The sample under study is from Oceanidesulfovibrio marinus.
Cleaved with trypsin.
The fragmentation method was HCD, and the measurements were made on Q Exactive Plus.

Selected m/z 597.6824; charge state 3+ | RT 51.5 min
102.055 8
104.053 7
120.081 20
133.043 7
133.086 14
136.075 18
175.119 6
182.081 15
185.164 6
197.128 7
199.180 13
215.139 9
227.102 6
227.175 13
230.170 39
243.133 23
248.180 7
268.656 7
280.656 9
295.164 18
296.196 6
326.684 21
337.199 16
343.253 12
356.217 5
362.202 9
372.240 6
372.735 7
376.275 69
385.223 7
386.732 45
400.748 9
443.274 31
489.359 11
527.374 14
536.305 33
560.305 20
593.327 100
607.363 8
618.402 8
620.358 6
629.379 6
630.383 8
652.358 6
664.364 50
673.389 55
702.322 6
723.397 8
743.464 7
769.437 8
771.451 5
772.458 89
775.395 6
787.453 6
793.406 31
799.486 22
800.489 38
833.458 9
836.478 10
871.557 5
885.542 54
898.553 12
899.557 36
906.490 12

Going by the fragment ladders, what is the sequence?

Converting the precursor at m/z 597.6824 (3+) to neutral mass gives 1790.025 Da.

We read the y series from the C-terminus, starting from water plus a proton (19.018):
y1 376.275: +357.257 = K(+229.16)
y2 536.305: +160.030 = C(+57.02)
y3 593.327: +57.022 = G
y4 664.364: +71.037 = A
y5 793.406: +129.042 = E
y6 906.490: +113.084 = L/I
Delta mass, final y ion to intact peptide (MH+): 884.54 = residues not identified by this step

b ladder (N-terminus first), start = proton (1.007):
b ion 560.305: +559.298 = residues not identified by this step
b ion 673.389: +113.084 = L/I
b ion 772.458: +99.069 = V
b ion 885.542: +113.084 = L/I

Putting the steps together: [559.298]LVLLEAGC[Carbamidomethyl]K[TMT6plex]. This is not a full sequence. Read L as L or I.

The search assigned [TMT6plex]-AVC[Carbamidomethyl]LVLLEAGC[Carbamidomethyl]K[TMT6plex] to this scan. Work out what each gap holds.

559.298 Da is [TMT6plex]-AVC[Carbamidomethyl], whose residues add up to 559.299.
Its calculated mass is 1790.020 Da, and the precursor gives 1790.025.

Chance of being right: 0.99
Peak identities:
mz,ion
102.055,E immonium
133.043,C(cam) immonium
199.180,LL-CO internal
215.139,LE-CO internal
227.175,LL internal
230.170,whole tag
243.133,LE internal
268.656,y(2)++
356.217,LLE internal
376.275,y(1)+
536.305,y(2)+
560.305,b(3)+
593.327,y(3)+
607.363,y(9)-H2O++
664.364,y(4)+
673.389,b(4)+
772.458,b(5)+
775.395,y(5)-H2O+
793.406,y(5)+
885.542,b(6)+
906.490,y(6)+